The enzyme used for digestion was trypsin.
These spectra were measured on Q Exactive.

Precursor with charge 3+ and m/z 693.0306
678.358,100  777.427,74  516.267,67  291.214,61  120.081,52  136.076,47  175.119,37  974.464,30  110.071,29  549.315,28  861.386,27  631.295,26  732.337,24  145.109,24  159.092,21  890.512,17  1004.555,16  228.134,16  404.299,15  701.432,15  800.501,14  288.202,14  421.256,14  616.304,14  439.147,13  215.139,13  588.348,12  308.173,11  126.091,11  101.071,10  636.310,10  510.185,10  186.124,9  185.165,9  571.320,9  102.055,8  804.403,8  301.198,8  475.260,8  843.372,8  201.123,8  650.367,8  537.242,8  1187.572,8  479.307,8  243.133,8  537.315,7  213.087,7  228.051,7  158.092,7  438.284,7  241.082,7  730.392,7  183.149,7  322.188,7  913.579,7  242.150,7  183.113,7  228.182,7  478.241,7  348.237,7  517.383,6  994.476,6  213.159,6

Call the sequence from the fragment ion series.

Precursor m/z 693.0306, charge 3+, neutral mass 2076.070 Da.

y-ion ladder, read starting at the C-terminus, from H2O plus a proton (19.018):
y1 175.119: +156.101 = R
y2 322.188: +147.069 = F
y4 516.267: +194.079 = possibly G + H
y5 631.295: +115.028 = D
y6 732.337: +101.042 = T
y7 861.386: +129.049 = E
y8 974.464: +113.078 = L/I
y10 1187.572: +213.108 = possibly G + R, or N + V
Last y -> MH+ (whole peptide): 889.51 = a stretch that the mass alone does not identify

b series from the N-terminal end, starting value H+ (1.007):
b1 308.173: +307.166 = Y with the terminal +144.10
b2 421.256: +113.083 = L/I
b3 549.315: +128.059 = Q
b4 678.358: +129.043 = E
b5 777.427: +99.069 = V
b6 890.512: +113.085 = L/I
b7 1004.555: +114.043 = N

Given the precursor mass, the b ion at 1004.555 and the y ion at 974.464 break bonds that are 99.07 apart: V

Partial sequence: [iTRAQ4plex]-YLQEVLNVLETD<gap 194.079>FR. Any L could be I.

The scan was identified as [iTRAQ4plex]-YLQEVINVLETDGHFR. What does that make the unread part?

The gap of 194.079 is GH, calculated 194.080.
Its calculated mass is 2076.076 Da, and the precursor gives 2076.070.

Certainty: confident
Explained peaks:
mz,ion
101.071,immonium Q
102.055,immonium E
110.071,immonium H
120.081,immonium F
136.076,immonium Y
145.109,cleaved tag
158.092,y1-NH3
175.119,y1
185.165,int VI-CO
213.159,int VI
215.139,int LE-CO
228.134,int IN
242.150,int LQ
243.133,int LE
308.173,b1
322.188,y2
421.256,b2
516.267,y4
549.315,b3
631.295,y5
650.367,a4
678.358,b4
732.337,y6
777.427,b5
843.372,y7-H2O
861.386,y7
890.512,b6
974.464,y8
1004.555,b7
1187.572,y10